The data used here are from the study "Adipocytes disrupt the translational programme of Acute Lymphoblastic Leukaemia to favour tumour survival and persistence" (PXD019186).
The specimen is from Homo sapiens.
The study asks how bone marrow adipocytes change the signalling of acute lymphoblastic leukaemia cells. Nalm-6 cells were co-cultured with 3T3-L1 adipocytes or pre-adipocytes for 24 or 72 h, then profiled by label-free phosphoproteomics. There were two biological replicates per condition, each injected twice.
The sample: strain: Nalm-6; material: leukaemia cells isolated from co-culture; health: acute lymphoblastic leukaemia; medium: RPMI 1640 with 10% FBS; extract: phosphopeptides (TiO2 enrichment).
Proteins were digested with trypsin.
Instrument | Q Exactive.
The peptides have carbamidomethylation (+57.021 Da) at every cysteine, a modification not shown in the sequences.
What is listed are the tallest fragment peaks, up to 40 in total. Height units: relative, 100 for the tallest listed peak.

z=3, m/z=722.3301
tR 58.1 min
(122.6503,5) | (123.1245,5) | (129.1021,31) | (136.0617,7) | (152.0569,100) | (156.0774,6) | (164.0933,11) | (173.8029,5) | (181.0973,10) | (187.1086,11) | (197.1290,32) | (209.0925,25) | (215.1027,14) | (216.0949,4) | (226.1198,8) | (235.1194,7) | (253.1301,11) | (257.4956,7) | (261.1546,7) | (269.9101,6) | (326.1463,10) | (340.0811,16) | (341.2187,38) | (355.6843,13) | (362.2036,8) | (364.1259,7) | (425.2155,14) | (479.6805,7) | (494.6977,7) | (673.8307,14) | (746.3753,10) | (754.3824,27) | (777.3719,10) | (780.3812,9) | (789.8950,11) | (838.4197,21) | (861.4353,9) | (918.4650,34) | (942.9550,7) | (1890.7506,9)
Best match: LT(ph)PVS(ph)PVQHQGATVNNTNK (probable, 90%)
Mods: phosphorylation on T2 and phosphorylation on S5; Elemental formula: C85H143N27O35P2; Monoisotopic mass: 2163.9715 Da; Error: -1.4 ppm; Bonds covered: 5 of 18; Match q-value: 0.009; Neutral mass: 2163.968 Da; Order taken from the database: L1-S5, P6-Q10, A12-N16, N18-K19
Interpreted peaks: {"y1-H2O": 129.1021, "b2-H3PO4": 197.1290, "y2": 261.1546, "y3": 362.2036, "int PVS(ph)": 364.1259, "y14(2+)": 754.3824, "y16-H3PO4(2+)": 838.4197, "y8": 861.4353, "y9": 918.4650}